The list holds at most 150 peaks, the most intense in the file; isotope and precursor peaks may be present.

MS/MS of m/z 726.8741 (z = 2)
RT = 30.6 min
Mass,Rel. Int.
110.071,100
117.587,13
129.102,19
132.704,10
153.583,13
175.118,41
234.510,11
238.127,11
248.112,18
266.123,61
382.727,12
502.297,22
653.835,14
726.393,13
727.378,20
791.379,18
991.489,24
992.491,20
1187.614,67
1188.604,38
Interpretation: AGHPVSISSDVVER
Posterior probability: 90%
Modified residues: none
Calculated mass: 1451.7369 Da
Precursor error: -2.2 ppm
Intensity explained: 73%
From protein: Uncharacterized protein (NITMOv2_1264, A0A0K2GAR3)
Organism: Nitrospira moscoviensis
Order not fixed by the main ion series: A1-H3, P4-V5, S6-I7, S8-D10, V11-E13
Fragment annotation:
175.118 y1
502.297 y4
791.379 y7
991.489 y9
1187.614 y11
266.123 b3
653.835 y12-18(2+)
248.112 b3-18
238.127 a3
110.071 immonium H
992.491 y9 M+1

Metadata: Biological source: Nitrospira moscoviensis. The sample: run type: fraction series; strain: M-1; genome: NZ_CP011801.1; material: cells; medium: NOB mineral salts medium with nitrite; setting: membrane bioreactor, steady state; extract: soluble protein fraction, high pH reversed-phase fractionated; fraction: high pH fraction 3. The proteins were cleaved with trypsin. Recorded on Q Exactive.